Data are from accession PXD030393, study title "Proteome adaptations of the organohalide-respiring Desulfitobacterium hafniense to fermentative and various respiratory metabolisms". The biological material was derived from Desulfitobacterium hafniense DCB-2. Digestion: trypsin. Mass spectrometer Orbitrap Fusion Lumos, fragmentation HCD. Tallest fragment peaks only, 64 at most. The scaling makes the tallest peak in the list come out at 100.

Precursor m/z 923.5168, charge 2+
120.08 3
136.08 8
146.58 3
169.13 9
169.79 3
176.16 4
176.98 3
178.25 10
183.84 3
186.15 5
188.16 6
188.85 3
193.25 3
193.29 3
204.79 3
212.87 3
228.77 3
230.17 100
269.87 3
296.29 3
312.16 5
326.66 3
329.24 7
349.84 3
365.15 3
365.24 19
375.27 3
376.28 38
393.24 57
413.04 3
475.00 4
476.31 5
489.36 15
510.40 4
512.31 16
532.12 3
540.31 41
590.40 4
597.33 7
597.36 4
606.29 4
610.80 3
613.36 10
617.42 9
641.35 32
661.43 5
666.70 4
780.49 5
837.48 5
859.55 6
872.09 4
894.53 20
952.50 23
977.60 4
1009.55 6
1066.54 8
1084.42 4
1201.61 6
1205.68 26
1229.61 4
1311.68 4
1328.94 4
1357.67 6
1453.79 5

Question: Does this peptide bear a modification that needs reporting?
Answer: Yes, a TMT 6/10/11-plex tag on the N-terminus and a TMT 6/10/11-plex tag on K12.

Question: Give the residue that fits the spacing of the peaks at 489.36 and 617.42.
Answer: The spacing comes out at 128.06. That corresponds to glutamine (Q), residue mass 128.06.

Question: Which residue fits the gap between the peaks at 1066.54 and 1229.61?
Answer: Measured gap 163.07 versus residue mass 163.06: a match to tyrosine (Y).

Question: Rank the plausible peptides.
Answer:
* (tmt)-YFTPVDGGYQIK(tmt) - 0.99

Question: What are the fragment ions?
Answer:
  120.08 F immonium
  136.08 Y immonium
  230.17 cleaved tag
  312.16 int(PVD)
  365.24 a1
  376.28 y1
  393.24 b1
  489.36 y2
  512.31 a2
  540.31 b2
  613.36 a3
  617.42 y3
  641.35 b3
  780.49 y4
  837.48 b5
  894.53 y6
  952.50 b6
  1009.55 y7
  1066.54 b8
  1201.61 a9
  1205.68 y9
  1229.61 b9
  1357.67 b10
  1453.79 y11